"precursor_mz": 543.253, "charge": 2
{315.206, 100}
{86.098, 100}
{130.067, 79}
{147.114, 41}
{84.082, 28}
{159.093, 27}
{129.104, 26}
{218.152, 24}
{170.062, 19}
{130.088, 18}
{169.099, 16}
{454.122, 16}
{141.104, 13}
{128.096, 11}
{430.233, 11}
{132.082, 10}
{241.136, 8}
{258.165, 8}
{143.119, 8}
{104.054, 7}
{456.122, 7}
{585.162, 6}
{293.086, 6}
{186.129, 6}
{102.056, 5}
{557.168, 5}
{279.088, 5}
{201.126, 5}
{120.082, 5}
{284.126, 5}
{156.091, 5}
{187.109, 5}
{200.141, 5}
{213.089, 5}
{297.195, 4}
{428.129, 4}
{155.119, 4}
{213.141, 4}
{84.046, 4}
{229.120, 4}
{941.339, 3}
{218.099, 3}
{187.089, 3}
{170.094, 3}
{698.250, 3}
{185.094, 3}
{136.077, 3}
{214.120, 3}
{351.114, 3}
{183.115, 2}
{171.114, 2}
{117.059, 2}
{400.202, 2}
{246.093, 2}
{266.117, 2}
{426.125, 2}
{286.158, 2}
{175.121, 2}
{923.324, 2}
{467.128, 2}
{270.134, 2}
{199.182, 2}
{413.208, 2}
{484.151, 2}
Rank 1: ADY(+79.97)IIDPAK
P(correct): 99%
Mods: phosphorylation on Y3 | Elemental formula: C46H73N10O18P | Cleavages seen: 4 of 8 | Neutral mass: 1084.491 Da
Assigned peaks:
147.114  y1 +K
218.152  y2 +A
315.206  y3 +P
430.233  y4 +D
129.104  y1-H2O
130.088  y1-NH3
200.141  y2-H2O
201.126  y2-NH3
297.195  y3-H2O
413.208  y4-NH3
141.104  internal-PA-CO
169.099  internal-PA
185.094  internal-DP-CO
213.089  internal-DP
229.120  internal-ID
284.126  internal-DPA
84.082  imm(K-NH3)
86.098  imm(L/I)
136.077  imm(Y)

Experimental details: Organism(s): Borreliella burgdorferi. Experimental condition: strain: B31; time: stationary phase; method: Q Exactive.